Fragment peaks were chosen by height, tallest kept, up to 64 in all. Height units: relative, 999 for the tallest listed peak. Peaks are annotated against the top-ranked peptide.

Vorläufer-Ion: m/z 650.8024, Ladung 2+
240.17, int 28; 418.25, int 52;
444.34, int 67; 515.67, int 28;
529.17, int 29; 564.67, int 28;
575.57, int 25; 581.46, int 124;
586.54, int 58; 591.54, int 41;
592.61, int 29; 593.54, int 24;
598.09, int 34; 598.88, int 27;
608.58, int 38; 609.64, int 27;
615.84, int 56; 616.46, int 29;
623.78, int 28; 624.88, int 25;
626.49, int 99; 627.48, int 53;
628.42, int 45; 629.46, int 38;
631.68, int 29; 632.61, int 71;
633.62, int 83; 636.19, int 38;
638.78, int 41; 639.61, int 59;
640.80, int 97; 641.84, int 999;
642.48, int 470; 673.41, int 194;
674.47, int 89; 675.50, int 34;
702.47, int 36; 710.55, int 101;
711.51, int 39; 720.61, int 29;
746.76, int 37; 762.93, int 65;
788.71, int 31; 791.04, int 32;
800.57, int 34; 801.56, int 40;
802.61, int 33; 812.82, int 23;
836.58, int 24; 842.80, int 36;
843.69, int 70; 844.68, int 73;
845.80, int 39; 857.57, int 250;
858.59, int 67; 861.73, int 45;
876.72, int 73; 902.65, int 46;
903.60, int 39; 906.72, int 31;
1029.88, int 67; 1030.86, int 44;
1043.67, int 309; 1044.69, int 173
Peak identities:
m/z 581.46: y5+
m/z 710.55: y6+
m/z 857.57: y7+
m/z 1043.67: y8+
m/z 444.34: b3+
m/z 591.54: b4+
m/z 720.61: b5+
m/z 702.47: b5-H2O+
m/z 641.84: p-H2O++
m/z 711.51: y6+ isotope
m/z 858.59: y7+ isotope
m/z 1044.69: y8+ isotope
Proposed peptides:
1. EKWFEYGGER - 0.99
Mods: none | Molecular formula: C60H81N15O18 | Monoisotopic mass: 1299.5884 Da | Error: +1.4 ppm | Backbone bonds with an ion: 4 of 9 | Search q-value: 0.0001 | Measured neutral mass: 1299.590 Da | Residues the ladder does not order: E1-K2, Y6-R10

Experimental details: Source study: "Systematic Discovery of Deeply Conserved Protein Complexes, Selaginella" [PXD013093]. Sample source (organism): Selaginella moellendorffii. Conditions of this sample: run type: fraction series; material: green tissue; extract: native protein extract, size exclusion chromatography; fraction: SEC fraction 26. The proteins had been digested by trypsin. The mass spectrometer used for acquisition was Orbitrap Fusion Lumos. Fragment m/z values are accurate only to about 0.5.